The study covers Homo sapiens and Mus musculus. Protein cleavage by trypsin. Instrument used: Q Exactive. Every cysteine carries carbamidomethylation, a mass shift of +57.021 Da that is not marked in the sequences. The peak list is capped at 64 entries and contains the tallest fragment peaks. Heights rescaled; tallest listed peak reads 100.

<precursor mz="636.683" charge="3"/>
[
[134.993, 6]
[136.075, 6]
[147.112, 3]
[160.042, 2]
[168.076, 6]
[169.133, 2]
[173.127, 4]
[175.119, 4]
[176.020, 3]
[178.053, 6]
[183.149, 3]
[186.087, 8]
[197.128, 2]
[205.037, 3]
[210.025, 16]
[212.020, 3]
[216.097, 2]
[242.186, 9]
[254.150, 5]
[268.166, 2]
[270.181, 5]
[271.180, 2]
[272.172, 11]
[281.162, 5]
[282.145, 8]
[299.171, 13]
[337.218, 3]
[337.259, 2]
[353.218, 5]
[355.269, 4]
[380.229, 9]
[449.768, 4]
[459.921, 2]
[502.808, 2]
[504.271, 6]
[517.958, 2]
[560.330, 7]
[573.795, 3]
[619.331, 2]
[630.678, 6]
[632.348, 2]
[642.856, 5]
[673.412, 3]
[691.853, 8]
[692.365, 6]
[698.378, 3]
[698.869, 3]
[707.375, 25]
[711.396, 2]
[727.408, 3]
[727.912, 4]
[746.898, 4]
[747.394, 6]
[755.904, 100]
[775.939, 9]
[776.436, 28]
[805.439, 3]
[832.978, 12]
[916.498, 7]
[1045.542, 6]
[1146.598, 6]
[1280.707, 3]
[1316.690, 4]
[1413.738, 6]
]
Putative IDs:
- QGIVPPGLTENELWRAK (prob. 99%)
Modifications: none
Bonds covered: 11 of 16
From protein: Sideroflexin-1 (SFXN1, Q9H9B4)
Measured neutral mass: 1907.027 Da
Fragment assignments: y1 147.112, y4 560.330, y5 673.412, y7 916.498, y8 1045.542, y9 1146.598, y9 2+ 573.795, y11 1316.690, y12 1413.738, y12 2+ 707.375, y13 2+ 755.904, y14 2+ 805.439, b2 186.087, b3 299.171, y12-H2O 2+ 698.378, y12-NH3 2+ 698.869, y13-H2O 2+ 746.898, y13-NH3 2+ 747.394, b2-H2O 168.076, b3-H2O 281.162, b3-NH3 282.145, b4-H2O 380.229, p-H2O 3+ 630.678, VP-CO internal 169.133, VP internal 197.128, PGL internal 268.166, GIV internal 270.181